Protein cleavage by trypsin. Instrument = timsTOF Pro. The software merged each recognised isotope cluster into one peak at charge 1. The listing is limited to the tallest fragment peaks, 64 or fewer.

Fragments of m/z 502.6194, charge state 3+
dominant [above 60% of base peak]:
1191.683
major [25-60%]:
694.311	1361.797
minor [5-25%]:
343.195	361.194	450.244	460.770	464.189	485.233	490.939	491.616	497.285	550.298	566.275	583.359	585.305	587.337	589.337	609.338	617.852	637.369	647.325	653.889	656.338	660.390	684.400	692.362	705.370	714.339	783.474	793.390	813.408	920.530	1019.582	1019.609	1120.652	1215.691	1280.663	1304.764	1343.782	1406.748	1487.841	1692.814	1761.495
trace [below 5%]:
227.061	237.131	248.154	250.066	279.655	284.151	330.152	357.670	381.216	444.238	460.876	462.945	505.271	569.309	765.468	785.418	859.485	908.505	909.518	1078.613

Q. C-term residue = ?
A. Lysine, symbol K.

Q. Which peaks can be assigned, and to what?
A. y_5 at 583.36, y_6 +T at 684.40, y_7 +V at 783.47, y_8 +H at 920.53, y_8^2+ at 460.77, y_9 +V at 1019.61, y_10 +T at 1120.65, y_11 +A at 1191.68, y_12 +L at 1304.76, y_13 +G at 1361.80, y_7-18 at 765.47, y_11-18^2+ at 587.34, y_13-18 at 1343.78, b_8-18 at 705.37, internal-GLAT at 343.20

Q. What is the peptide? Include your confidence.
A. GSGLATVHVTTVVHK (99%)

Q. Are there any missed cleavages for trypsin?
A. Zero.

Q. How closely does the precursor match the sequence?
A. The error is +0.1 ppm, given a calculated m/z of 502.6193.

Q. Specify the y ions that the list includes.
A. y5, y6, y7, y8, y9, y10, y11, y12 and y13.

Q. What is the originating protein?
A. Complement C5 (C5, P01031), residues 1353 to 1367.